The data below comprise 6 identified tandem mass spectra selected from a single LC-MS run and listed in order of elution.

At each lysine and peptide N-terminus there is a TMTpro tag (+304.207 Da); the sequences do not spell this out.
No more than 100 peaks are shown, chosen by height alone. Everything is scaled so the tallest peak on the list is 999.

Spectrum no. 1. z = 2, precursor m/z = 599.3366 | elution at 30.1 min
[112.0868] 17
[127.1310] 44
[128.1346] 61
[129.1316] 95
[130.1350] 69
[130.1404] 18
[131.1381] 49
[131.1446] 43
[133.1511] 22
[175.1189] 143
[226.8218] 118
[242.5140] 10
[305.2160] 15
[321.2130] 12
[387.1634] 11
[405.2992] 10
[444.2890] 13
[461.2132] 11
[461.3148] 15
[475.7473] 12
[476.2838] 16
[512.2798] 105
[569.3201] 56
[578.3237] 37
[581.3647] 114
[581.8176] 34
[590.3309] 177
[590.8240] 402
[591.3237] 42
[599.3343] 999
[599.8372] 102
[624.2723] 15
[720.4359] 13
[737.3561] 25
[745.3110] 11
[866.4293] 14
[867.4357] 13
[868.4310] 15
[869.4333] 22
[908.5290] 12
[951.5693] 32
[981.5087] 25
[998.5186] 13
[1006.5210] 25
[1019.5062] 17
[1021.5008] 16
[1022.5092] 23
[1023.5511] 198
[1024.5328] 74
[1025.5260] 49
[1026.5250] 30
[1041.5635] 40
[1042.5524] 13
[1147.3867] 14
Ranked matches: {"RLYGNDR": 0.95}
Peak identities:
y1 175.1189
y4 461.2132
y5 624.2723
y6 737.3561
b1 461.3148
b5 908.5290
b6 1023.5511
b6 2+ 512.2798
y3-NH3 387.1634
b3-NH3 720.4359
b6-NH3 1006.5210
p-H2O 2+ 590.3309
p-NH3 2+ 590.8240
p 2+ 599.3343
imm(R-NH3) 112.0868
whole tag 305.2160
reporter ion 127.1310
reporter ion 128.1346
reporter ion 129.1316
reporter ion 130.1350
reporter ion 130.1404
reporter ion 131.1381
reporter ion 131.1446
reporter ion 133.1511
p-NH3 2+ isotope 591.3237
p 2+ isotope 599.8372

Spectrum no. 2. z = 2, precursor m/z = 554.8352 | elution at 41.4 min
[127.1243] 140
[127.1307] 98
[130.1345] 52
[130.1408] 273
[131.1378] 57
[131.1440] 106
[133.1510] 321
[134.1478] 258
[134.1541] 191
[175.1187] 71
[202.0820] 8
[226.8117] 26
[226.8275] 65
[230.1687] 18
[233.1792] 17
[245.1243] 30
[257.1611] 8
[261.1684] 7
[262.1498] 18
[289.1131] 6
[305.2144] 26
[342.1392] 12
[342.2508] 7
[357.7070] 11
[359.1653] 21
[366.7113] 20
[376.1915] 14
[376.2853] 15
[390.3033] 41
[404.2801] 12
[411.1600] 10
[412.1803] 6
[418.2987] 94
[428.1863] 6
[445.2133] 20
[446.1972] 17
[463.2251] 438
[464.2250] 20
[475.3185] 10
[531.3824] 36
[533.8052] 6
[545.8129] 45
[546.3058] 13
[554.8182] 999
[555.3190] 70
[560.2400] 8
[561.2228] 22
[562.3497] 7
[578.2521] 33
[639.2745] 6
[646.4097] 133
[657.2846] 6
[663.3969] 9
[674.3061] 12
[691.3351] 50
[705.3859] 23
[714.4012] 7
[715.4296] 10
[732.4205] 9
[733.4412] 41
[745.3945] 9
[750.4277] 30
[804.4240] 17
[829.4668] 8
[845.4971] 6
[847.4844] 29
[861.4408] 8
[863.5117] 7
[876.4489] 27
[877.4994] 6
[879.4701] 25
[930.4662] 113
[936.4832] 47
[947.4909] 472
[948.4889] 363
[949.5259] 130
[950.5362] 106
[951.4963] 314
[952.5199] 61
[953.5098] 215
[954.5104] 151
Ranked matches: {"VASTSLAR": 0.90}
Peak identities:
y1 175.1187
y7 705.3859
b1 404.2801
b2 475.3185
b3 562.3497
b4 663.3969
b5 750.4277
b6 863.5117
b5-H2O 732.4205
b6-H2O 845.4971
a1 376.2853
whole tag 305.2144
reporter ion 127.1243
reporter ion 127.1307
reporter ion 130.1345
reporter ion 130.1408
reporter ion 131.1378
reporter ion 131.1440
reporter ion 133.1510
reporter ion 134.1478
reporter ion 134.1541

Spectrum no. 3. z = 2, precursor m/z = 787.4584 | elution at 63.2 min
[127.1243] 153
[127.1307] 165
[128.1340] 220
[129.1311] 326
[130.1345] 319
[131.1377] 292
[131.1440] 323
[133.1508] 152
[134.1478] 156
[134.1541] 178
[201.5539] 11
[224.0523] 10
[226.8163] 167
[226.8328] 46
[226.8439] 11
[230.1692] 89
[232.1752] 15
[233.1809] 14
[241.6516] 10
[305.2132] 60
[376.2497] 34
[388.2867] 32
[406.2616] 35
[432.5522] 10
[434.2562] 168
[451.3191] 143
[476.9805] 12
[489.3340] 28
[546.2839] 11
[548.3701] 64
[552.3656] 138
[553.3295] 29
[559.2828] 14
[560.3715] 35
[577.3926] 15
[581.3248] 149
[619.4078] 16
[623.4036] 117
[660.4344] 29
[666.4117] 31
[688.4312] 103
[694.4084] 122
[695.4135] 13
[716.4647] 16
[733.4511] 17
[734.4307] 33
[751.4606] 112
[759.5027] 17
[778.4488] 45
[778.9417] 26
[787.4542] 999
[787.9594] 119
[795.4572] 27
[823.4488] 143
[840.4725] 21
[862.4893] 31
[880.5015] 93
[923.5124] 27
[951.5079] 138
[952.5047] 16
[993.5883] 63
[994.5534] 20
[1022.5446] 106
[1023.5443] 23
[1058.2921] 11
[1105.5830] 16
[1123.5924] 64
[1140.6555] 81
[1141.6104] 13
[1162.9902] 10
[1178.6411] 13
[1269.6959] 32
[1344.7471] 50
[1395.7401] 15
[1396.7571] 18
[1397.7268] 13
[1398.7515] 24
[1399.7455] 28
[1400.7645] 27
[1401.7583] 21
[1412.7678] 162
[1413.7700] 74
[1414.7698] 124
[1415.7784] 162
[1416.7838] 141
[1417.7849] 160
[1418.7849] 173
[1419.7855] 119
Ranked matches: {"EFLEQATK": 0.99}
Peak identities:
y1 451.3191
y2 552.3656
y3 623.4036
y4 751.4606
y5 880.5015
y6 993.5883
y7 1140.6555
b1 434.2562
b2 581.3248
b3 694.4084
b4 823.4488
b5 951.5079
b6 1022.5446
b7 1123.5924
y4-H2O 733.4511
y4-NH3 734.4307
y5-H2O 862.4893
b7-H2O 1105.5830
a1 406.2616
a2 553.3295
a3 666.4117
a4 795.4572
a5 923.5124
a6 994.5534
p-H2O 2+ 778.4488
p 2+ 787.4542
whole tag 305.2132
reporter ion 127.1243
reporter ion 127.1307
reporter ion 128.1340
reporter ion 129.1311
reporter ion 130.1345
reporter ion 131.1377
reporter ion 131.1440
reporter ion 133.1508
reporter ion 134.1478
reporter ion 134.1541
b3 isotope 695.4135
p 2+ isotope 787.9594
b5 isotope 952.5047
b6 isotope 1023.5443

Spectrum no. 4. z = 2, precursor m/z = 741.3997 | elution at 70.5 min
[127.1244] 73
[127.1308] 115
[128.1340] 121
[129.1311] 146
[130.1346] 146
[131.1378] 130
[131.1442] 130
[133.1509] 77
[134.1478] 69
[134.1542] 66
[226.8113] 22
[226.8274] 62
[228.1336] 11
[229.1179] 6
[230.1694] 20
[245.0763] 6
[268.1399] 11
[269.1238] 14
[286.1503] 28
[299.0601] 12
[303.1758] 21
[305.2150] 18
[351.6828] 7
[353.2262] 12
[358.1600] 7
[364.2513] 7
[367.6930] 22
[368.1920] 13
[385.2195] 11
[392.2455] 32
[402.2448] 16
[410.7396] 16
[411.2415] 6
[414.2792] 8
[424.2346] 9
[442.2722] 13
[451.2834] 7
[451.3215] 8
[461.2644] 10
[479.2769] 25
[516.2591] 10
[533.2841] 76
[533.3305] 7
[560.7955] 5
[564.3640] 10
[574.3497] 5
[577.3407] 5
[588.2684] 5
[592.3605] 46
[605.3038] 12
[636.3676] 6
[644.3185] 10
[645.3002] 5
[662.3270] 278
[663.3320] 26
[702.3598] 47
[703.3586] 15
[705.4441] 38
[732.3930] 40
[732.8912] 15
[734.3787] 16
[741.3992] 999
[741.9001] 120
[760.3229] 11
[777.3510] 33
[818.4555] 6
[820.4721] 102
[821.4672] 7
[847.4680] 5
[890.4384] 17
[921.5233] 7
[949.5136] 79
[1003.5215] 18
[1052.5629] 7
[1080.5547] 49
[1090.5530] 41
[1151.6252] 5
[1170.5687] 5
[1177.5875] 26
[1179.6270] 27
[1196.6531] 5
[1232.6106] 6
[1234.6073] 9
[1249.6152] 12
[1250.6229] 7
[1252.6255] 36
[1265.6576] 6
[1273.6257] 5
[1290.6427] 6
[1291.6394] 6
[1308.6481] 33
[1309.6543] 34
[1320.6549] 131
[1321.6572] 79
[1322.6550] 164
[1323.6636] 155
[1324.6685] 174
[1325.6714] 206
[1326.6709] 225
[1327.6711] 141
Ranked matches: {"SSLIDEMVQR": 0.99}
Peak identities:
y2 303.1758
y3 402.2448
y4 533.2841
y5 662.3270
y6 777.3510
y7 890.4384
y8 1003.5215
y9 1090.5530
b1 392.2455
b2 479.2769
b3 592.3605
b4 705.4441
b5 820.4721
b6 949.5136
b7 1080.5547
b8 1179.6270
y2-NH3 286.1503
y3-NH3 385.2195
y4-NH3 516.2591
y5-H2O 644.3185
y5-NH3 645.3002
y6-NH3 760.3229
b2-H2O 461.2644
b3-H2O 574.3497
b9-NH3 1290.6427
a1 364.2513
a2 451.2834
a3 564.3640
a6 921.5233
a7 1052.5629
a8 1151.6252
p-H2O 2+ 732.3930
p 2+ 741.3992
internal-VQ 228.1336
internal-ID 229.1179
internal-DE 245.0763
internal-IDE 358.1600
whole tag 305.2150
reporter ion 127.1244
reporter ion 127.1308
reporter ion 128.1340
reporter ion 129.1311
reporter ion 130.1346
reporter ion 131.1378
reporter ion 131.1442
reporter ion 133.1509
reporter ion 134.1478
reporter ion 134.1542
y5 isotope 663.3320
p-H2O 2+ isotope 732.8912
p 2+ isotope 741.9001
b9-NH3 isotope 1291.6394

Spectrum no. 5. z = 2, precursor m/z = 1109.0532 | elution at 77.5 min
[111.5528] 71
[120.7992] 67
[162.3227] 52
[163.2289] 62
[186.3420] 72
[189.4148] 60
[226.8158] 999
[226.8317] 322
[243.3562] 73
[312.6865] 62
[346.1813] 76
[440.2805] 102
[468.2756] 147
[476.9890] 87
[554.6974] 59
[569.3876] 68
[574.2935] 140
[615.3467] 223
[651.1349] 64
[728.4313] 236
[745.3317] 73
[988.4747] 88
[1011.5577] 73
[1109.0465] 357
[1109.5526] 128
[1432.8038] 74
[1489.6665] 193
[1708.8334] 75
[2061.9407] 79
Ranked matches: {"YFLPTSTDELGDVEGNR": 0.90}
Peak identities:
y3 346.1813
y5 574.2935
y9 988.4747
y14 1489.6665
y14 2+ 745.3317
b1 468.2756
b2 615.3467
b3 728.4313
a1 440.2805
p 2+ 1109.0465
p 2+ isotope 1109.5526

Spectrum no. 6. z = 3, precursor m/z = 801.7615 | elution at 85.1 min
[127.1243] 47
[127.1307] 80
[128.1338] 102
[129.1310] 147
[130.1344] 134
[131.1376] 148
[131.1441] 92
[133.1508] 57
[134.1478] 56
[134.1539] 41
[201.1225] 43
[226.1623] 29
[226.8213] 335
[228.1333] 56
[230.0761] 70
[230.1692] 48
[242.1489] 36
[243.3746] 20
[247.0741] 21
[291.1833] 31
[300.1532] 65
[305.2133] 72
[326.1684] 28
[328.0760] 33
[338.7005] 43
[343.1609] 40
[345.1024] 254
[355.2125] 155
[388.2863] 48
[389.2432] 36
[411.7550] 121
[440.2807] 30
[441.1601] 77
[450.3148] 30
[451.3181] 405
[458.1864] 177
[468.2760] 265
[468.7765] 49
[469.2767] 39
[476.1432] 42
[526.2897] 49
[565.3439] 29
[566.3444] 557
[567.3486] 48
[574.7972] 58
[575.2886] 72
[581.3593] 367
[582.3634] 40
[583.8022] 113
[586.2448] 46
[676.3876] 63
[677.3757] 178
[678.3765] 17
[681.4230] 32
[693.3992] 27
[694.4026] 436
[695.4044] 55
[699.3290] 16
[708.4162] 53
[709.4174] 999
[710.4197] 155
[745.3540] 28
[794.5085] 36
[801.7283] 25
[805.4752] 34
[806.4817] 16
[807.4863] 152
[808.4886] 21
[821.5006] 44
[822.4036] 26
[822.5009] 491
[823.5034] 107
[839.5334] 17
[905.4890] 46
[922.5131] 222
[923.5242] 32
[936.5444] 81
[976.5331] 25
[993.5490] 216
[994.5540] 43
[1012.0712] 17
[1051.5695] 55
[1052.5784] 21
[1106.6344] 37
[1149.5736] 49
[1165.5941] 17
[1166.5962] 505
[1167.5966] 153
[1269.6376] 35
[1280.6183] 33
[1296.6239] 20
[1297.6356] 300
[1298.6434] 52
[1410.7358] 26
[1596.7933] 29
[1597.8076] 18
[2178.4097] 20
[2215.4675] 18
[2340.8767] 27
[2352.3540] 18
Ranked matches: {"YLQINDDMIADLQDK": 0.99}
Peak identities:
y1 451.3181
y1 2+ 226.1623
y2 566.3444
y3 694.4026
y4 807.4863
y5 922.5131
y6 993.5490
y7 1106.6344
b1 468.2760
b2 581.3593
b3 709.4174
b4 822.5009
b5 936.5444
b6 1051.5695
b7 1166.5962
b8 1297.6356
b11 1596.7933
y3-H2O 676.3876
y3-NH3 677.3757
y3-H2O 2+ 338.7005
y5-NH3 905.4890
b4-NH3 805.4752
b7-NH3 1149.5736
b8-NH3 1280.6183
a1 440.2807
a3 681.4230
a4 794.5085
a8 1269.6376
internal-IN 228.1333
internal-ND 230.0761
internal-LQ 242.1489
internal-DM 247.0741
internal-IAD 300.1532
internal-IND 343.1609
internal-NDD 345.1024
internal-INDD 458.1864
internal-LQIN 469.2767
internal-NDDM 476.1432
whole tag 305.2133
reporter ion 127.1243
reporter ion 127.1307
reporter ion 128.1338
reporter ion 129.1310
reporter ion 130.1344
reporter ion 131.1376
reporter ion 131.1441
reporter ion 133.1508
reporter ion 134.1478
reporter ion 134.1539
y2 isotope 567.3486
b2 isotope 582.3634
y3-NH3 isotope 678.3765
y3 isotope 695.4044
b3 isotope 710.4197
b4-NH3 isotope 806.4817
y4 isotope 808.4886
b4 isotope 823.5034
y5 isotope 923.5242
y6 isotope 994.5540
b6 isotope 1052.5784
b7 isotope 1167.5966
b8 isotope 1298.6434
b11 isotope 1597.8076

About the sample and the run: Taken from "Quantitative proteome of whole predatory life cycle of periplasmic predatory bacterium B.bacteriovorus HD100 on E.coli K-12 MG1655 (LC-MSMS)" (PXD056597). The sample was obtained from Bdellovibrio bacteriovorus HD100. Recorded for this sample: strain: HD100 and K-12 MG1655; material: cell pellet; genotype: wild type; medium: Ca/HEPES buffer. Protease for the digest: trypsin. Instrument = Orbitrap Fusion Lumos.